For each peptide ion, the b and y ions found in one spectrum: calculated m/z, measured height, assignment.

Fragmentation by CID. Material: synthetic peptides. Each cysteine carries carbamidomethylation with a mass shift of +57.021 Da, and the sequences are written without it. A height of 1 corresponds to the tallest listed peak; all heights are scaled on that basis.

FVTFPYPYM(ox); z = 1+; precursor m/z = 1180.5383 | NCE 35
#1 426.169 (0.380) (y_3)
#2 589.233 (0.040) (y_4)
#3 592.313 (0.010) (b_5)
#4 686.285 (1.000) (y_5)
#5 755.376 (0.170) (b_6)
#6 833.354 (0.250) (y_6)
#7 934.401 (0.130) (y_7)
#8 1015.492 (0.120) (b_8)

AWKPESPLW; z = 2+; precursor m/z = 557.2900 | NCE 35
#1 205.097 (0.380) (y_1)
#2 242.139 (0.010) (b_4++)
#3 258.124 (0.440) (b_2)
#4 318.181 (0.100) (y_2)
#5 386.219 (0.180) (b_3)
#6 398.703 (0.050) (b_7++)
#7 415.234 (0.260) (y_3)
#8 428.732 (0.010) (y_7++)
#9 455.245 (0.140) (b_8++)
#10 483.271 (0.020) (b_4)
#11 502.266 (0.170) (y_4)
#12 521.771 (0.100) (y_8++)
#13 612.314 (0.160) (b_5)
#14 699.346 (0.260) (b_6)
#15 728.361 (0.970) (y_6)
#16 796.399 (0.090) (b_7)
#17 856.456 (0.840) (y_7)
#18 909.483 (1.000) (b_8)

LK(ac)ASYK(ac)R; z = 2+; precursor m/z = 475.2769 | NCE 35
#1 175.119 (0.020) (y_1)
#2 284.197 (0.490) (b_2)
#3 345.224 (0.030) (y_2)
#4 355.234 (0.190) (b_3)
#5 418.735 (0.190) (y_6++)
#6 442.266 (0.020) (b_4)
#7 508.288 (0.060) (y_3)
#8 595.320 (0.340) (y_4)
#9 666.357 (1.000) (y_5)
#10 775.435 (0.020) (b_6)
#11 836.462 (0.030) (y_6)

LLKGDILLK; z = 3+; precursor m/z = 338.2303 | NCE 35
#1 227.175 (0.120) (b_2)
#2 320.705 (0.010) (b_6++)
#3 329.710 (0.010) (y_6++)
#4 377.247 (0.010) (b_7++)
#5 393.758 (1.000) (y_7++)
#6 450.300 (0.220) (y_8++)

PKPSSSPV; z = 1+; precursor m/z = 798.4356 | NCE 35
#1 226.155 (0.010) (b_2)
#2 323.208 (0.040) (b_3)
#3 410.240 (0.020) (b_4)
#4 497.272 (0.060) (b_5)
#5 573.288 (1.000) (y_6)
#6 584.304 (0.550) (b_6)
#7 681.357 (0.040) (b_7)
#8 701.383 (0.030) (y_7)

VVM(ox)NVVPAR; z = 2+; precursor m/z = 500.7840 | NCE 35
#1 175.119 (0.080) (y_1)
#2 199.144 (0.060) (b_2)
#3 246.156 (0.020) (y_2)
#4 271.176 (0.040) (y_5++)
#5 328.198 (0.020) (y_6++)
#6 343.209 (0.850) (y_3)
#7 346.180 (0.130) (b_3)
#8 401.716 (0.700) (y_7++)
#9 442.277 (1.000) (y_4)
#10 451.250 (0.090) (y_8++)
#11 460.222 (0.110) (b_4)
#12 541.346 (0.110) (y_5)
#13 559.291 (0.510) (b_5)
#14 655.389 (0.320) (y_6)
#15 658.359 (0.360) (b_6)
#16 802.424 (0.220) (y_7)
#17 826.449 (0.030) (b_8)

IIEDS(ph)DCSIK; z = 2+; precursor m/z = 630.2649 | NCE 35
#1 227.175 (0.440) (b_2)
#2 260.197 (0.030) (y_2)
#3 356.218 (0.120) (b_3)
#4 395.146 (0.030) (y_6++)
#5 471.245 (0.080) (b_4)
#6 517.181 (0.090) (y_8++)
#7 573.723 (0.230) (y_9++)
#8 622.286 (0.350) (y_5)
#9 789.285 (0.190) (y_6)
#10 904.312 (0.350) (y_7)
#11 1000.333 (0.010) (b_8)
#12 1033.354 (1.000) (y_8)
#13 1113.417 (0.020) (b_9)
#14 1146.438 (0.040) (y_9)

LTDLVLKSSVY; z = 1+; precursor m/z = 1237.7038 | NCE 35
#1 443.250 (0.200) (b_4)
#2 542.318 (1.000) (b_5)
#3 583.309 (0.467) (y_5)
#4 655.403 (1.000) (b_6)
#5 696.393 (0.600) (y_6)
#6 783.497 (0.333) (b_7)
#7 795.461 (0.067) (y_7)
#8 870.529 (0.667) (b_8)
#9 908.545 (0.267) (y_8)
#10 957.562 (0.333) (b_9)
#11 1056.630 (0.933) (b_10)

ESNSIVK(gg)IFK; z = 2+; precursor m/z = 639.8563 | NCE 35
#1 294.181 (0.200) (y_2)
#2 331.125 (0.020) (b_3)
#3 407.265 (0.210) (y_3)
#4 418.157 (0.030) (b_4)
#5 474.797 (0.020) (y_7++)
#6 531.241 (0.190) (b_5)
#7 531.819 (0.070) (y_8++)
#8 566.803 (0.020) (b_9++)
#9 575.335 (0.080) (y_9++)
#10 630.309 (0.040) (b_6)
#11 649.403 (0.490) (y_4)
#12 748.472 (1.000) (y_5)
#13 861.556 (0.170) (y_6)
#14 872.447 (0.080) (b_7)
#15 948.588 (0.140) (y_7)
#16 985.531 (0.080) (b_8)
#17 1062.631 (0.020) (y_8)
#18 1132.600 (0.100) (b_9)

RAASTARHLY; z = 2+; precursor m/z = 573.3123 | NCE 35
#1 182.081 (0.020) (y_1)
#2 228.146 (0.030) (b_2)
#3 295.165 (0.090) (y_2)
#4 299.183 (0.040) (b_3)
#5 357.704 (0.390) (b_7++)
#6 386.215 (0.040) (b_4)
#7 424.225 (0.020) (y_7++)
#8 426.233 (0.620) (b_8++)
#9 432.224 (0.420) (y_3)
#10 459.743 (0.070) (y_8++)
#11 482.775 (1.000) (b_9++)
#12 487.262 (0.080) (b_5)
#13 495.262 (0.070) (y_9++)
#14 558.299 (0.310) (b_6)
#15 588.325 (0.040) (y_4)
#16 659.362 (0.080) (y_5)
#17 714.401 (0.510) (b_7)
#18 760.410 (0.090) (y_6)
#19 847.442 (0.120) (y_7)
#20 918.479 (0.270) (y_8)
#21 964.544 (0.010) (b_9)
#22 989.516 (0.420) (y_9)

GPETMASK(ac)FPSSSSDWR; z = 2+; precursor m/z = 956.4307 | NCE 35
#1 284.124 (0.020) (b_3)
#2 361.198 (0.160) (y_2)
#3 422.697 (0.010) (b_8++)
#4 496.231 (0.010) (b_9++)
#5 516.212 (0.030) (b_5)
#6 534.741 (0.020) (y_9++)
#7 544.758 (0.040) (b_10++)
#8 563.257 (0.050) (y_4)
#9 587.249 (0.070) (b_6)
#10 588.274 (0.030) (b_11++)
#11 619.794 (0.040) (y_10++)
#12 631.790 (0.060) (b_12++)
#13 650.289 (0.080) (y_5)
#14 663.310 (0.020) (y_11++)
#15 674.281 (0.030) (b_7)
#16 675.306 (0.040) (b_13++)
#17 718.822 (0.040) (b_14++)
#18 737.321 (0.150) (y_6)
#19 764.348 (0.020) (y_13++)
#20 776.335 (0.030) (b_15++)
#21 814.872 (0.020) (y_14++)
#22 824.353 (0.110) (y_7)
#23 844.387 (0.230) (b_8)
#24 869.375 (0.050) (b_16++)
#25 921.406 (1.000) (y_8)
#26 927.920 (0.330) (y_16++)
#27 991.455 (0.210) (b_9)
#28 1068.474 (0.630) (y_9)
#29 1088.508 (0.070) (b_10)
#30 1175.540 (0.090) (b_11)
#31 1238.580 (0.130) (y_10)
#32 1262.572 (0.080) (b_12)
#33 1325.612 (0.290) (y_11)
#34 1349.604 (0.020) (b_13)
#35 1396.649 (0.190) (y_12)
#36 1436.636 (0.040) (b_14)
#37 1527.690 (0.040) (y_13)
#38 1551.663 (0.120) (b_15)
#39 1628.737 (0.030) (y_14)
#40 1737.742 (0.040) (b_16)